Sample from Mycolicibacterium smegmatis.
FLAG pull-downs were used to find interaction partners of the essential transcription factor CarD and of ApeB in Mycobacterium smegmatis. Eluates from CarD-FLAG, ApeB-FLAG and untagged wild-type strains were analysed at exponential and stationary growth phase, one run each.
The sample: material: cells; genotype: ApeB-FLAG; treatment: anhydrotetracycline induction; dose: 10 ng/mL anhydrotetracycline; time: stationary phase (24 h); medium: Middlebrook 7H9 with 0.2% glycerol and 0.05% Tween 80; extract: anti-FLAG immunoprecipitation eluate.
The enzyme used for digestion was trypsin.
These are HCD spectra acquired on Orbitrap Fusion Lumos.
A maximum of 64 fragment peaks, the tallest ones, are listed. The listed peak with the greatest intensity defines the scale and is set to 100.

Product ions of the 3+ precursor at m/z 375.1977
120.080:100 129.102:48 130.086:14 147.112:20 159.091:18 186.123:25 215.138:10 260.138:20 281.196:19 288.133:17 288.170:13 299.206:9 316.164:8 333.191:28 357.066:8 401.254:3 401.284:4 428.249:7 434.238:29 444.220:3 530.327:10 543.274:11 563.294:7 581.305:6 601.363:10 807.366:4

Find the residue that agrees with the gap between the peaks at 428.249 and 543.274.
Peak-to-peak difference 115.025; matches aspartate (D), residue mass 115.027.

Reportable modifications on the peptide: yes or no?
Modifications to report: none.

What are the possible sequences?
{"GKIEDFTWK": 0.99}

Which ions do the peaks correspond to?
Imm-F: 120.080
y1-H2O: 129.102
y3: 434.238
y2: 333.191
b2: 186.123
y1: 147.112
internal TW-CO: 260.138
b3-H2O: 281.196
Imm-W: 159.091
internal TW: 288.133
y1-NH3: 130.086
b5: 543.274
b3: 299.206
y2-NH3: 316.164
b4: 428.249
y4-H2O: 563.294
y4: 581.305
y6-H2O: 807.366

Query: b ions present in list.
b2, b3, b4 and b5.